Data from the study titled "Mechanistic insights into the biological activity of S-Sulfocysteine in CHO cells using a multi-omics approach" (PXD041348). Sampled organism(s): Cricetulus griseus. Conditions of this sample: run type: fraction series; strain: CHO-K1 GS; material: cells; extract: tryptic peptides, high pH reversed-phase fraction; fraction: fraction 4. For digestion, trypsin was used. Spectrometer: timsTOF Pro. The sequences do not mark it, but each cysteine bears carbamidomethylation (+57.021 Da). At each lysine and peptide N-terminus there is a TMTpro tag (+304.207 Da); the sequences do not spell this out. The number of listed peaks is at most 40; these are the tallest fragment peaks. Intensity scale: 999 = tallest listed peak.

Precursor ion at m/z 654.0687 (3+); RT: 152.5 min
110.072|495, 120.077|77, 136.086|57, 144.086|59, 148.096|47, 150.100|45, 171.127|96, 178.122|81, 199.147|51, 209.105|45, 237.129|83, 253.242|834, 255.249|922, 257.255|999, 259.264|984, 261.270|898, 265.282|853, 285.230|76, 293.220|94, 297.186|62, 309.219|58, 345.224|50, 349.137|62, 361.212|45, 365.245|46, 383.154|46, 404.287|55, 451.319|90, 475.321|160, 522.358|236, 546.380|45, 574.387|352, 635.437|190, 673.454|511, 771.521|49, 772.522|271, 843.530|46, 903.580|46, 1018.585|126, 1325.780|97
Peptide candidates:
- VAVVVMDVAHLAK: 0.99
PTMs: only the fixed ones | Elemental formula: C77[13C]14H156N18[15N]4O22S | Monoisotopic mass: 1959.1836 Da | Intensity explained: 28% | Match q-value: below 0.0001 | Neutral mass: 1959.184 Da | Order not shown by the fragments: A9-H10
Annotated peaks:
673.454,b4
110.072,imm H
574.387,b3
772.522,b5
522.358,y2
635.437,y3
475.321,b2
1018.585,b7
1325.780,b10
451.319,y1
404.287,b1
903.580,b6
843.530,y5